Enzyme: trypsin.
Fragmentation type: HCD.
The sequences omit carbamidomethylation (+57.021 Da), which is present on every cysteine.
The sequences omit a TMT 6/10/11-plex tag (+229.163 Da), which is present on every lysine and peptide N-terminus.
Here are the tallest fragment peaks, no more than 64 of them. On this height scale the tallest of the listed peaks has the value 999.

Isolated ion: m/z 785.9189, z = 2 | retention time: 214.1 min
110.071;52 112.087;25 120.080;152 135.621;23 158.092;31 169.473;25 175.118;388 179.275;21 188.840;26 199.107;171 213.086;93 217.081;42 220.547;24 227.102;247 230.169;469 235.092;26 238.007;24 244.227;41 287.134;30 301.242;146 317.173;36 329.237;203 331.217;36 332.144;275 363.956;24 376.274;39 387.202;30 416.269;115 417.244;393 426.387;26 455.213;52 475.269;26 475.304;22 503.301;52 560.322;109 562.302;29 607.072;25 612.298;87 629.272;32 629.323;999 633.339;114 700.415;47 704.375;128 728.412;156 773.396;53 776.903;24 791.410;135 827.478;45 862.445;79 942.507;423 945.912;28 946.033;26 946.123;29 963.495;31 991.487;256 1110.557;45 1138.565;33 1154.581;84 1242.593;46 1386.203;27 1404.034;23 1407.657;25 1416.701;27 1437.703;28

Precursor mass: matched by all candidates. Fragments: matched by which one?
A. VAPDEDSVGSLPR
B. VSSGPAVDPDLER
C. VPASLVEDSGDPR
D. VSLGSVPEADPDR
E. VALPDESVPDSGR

B (VSSGPAVDPDLER). Matched b and y ion counts: 3 for A, 12 for B, 4 for C, 5 for D and 3 for E.

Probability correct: 0.99
Fragment matches:
112.087: immonium R-NH3
158.092: y1-NH3
175.118: y1
213.086: internal-DP
230.169: tag ion
287.134: y2-NH3
301.242: a1
329.237: b1
416.269: b2
417.244: y3
455.213: internal-PDLE
475.304: a3
503.301: b3
560.322: b4
612.298: y5-NH3
629.323: y5
700.415: a6
728.412: b6
776.903: precursor-H2O++
827.478: b7
942.507: b8
1154.581: b10
1242.593: y12